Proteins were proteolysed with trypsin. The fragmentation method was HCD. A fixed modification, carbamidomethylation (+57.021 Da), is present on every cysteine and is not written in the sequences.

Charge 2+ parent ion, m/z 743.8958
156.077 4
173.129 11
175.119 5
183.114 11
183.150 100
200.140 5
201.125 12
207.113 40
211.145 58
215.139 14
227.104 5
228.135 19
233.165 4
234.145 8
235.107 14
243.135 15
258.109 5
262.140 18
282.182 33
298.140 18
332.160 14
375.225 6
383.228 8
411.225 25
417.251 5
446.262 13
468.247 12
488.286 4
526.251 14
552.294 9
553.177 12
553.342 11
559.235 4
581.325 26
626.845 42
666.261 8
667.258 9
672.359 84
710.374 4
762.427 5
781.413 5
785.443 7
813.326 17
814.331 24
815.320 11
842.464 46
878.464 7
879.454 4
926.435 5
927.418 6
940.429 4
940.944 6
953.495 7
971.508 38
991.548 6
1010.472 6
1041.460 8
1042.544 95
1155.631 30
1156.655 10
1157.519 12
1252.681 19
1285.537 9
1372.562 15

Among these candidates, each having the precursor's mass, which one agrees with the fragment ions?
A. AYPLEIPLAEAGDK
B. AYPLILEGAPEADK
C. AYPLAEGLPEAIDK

The answer is C. b and y ions with a match: 7 for A, 7 for B and 13 for C.

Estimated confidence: 0.99
Assignments: {"int(PL-CO)": 183.150, "a(2)": 207.113, "int(PL)": 211.145, "int(PE)": 227.104, "b(2)": 235.107, "int(AEG)": 258.109, "y(2)": 262.140, "int(PLA)": 282.182, "int(PEA)": 298.140, "b(3)": 332.160, "y(3)": 375.225, "int(PLAE)": 411.225, "y(4)": 446.262, "int(PLAEG)": 468.247, "int(PEAID)": 526.251, "y(12)++": 626.845, "y(6)": 672.359, "y(7)": 785.443, "y(8)": 842.464, "y(9)-H2O": 953.495, "y(9)": 971.508, "y(10)": 1042.544, "y(11)": 1155.631, "y(12)": 1252.681}